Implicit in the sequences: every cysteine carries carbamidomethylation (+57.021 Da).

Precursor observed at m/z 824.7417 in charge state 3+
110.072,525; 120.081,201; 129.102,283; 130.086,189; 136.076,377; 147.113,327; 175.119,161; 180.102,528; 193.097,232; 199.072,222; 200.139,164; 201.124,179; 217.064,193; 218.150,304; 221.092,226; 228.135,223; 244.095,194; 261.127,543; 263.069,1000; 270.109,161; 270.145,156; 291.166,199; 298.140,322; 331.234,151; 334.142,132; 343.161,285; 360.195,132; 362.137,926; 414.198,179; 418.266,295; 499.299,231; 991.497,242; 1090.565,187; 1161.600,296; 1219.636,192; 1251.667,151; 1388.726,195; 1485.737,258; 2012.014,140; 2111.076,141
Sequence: M(ox)DVVDQVAIHEAMEQQTISIAK - 0.90
Modified residues: oxidation on M1
Calculated mass: 2471.2036 Da
Error: -0.1 ppm
Explained intensity: 60%
Cleavages seen: 9 of 21
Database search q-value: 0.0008
Source protein: DNA replication licensing factor MCM6 (LOC118270792, A0A2H1VSP1)
Protein's organism: Spodoptera frugiperda
Order taken from the database: M1-D2, D5-I9, H10-E11, A12-I18
Peak identities: 263.069: b2, 362.137: b3, 110.072: imm. H, 147.113: y1, 298.140: b3-CH4SO, 218.150: y2, 418.266: y4, 343.161: int. VDQ, 129.102: y1-H2O, 1485.737: y13, 228.135: int. QV, 199.072: b2-CH4SO, 244.095: int. DQ, 1219.636: y11, 130.086: y1-NH3, 201.124: y2-NH3, 414.198: int. DQVA, 200.139: y2-H2O, 331.234: y3, 2111.076: y19, 2012.014: y18, 334.142: a3

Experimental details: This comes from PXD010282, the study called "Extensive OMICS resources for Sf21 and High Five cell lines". Species listed for the study: Spodoptera frugiperda and Trichoplusia ni. The sample: strain: Sf21; material: cells; extract: tryptic peptides, high pH reversed-phase prefractionated; method: MaxQuant Andromeda peak list, HCD FTMS. Protein digestion was performed with trypsin. Fragment m/z values are singly charged equivalents where a charge could be assigned, and as recorded otherwise.